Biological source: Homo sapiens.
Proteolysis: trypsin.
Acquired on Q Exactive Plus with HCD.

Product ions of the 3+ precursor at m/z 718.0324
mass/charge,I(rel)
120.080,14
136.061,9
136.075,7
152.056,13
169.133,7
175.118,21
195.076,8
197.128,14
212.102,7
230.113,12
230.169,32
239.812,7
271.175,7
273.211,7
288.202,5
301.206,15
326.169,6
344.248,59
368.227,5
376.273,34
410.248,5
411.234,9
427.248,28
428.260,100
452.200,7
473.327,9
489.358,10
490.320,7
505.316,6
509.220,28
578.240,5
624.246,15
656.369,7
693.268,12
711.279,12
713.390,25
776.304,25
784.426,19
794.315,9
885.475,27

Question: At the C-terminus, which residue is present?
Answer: R (arginine).

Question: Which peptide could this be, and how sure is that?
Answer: (+229.16)-AC(+47.98)GDSTLTQITAGLDPVGR [90%]

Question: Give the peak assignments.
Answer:
internal PV-28: 169.133
y1: 175.118
internal PV: 197.128
internal TQ-18: 212.102
internal TQ: 230.113
whole tag: 230.169
a1: 273.211
b1: 301.206
internal LDP: 326.169
y4-18: 410.248
y4-17: 411.234
y4: 428.260
b2: 452.200
b3: 509.220
b4: 624.246
y6: 656.369
b5-18: 693.268
b5: 711.279
y7: 713.390
y8: 784.426
b6-18: 794.315
y9: 885.475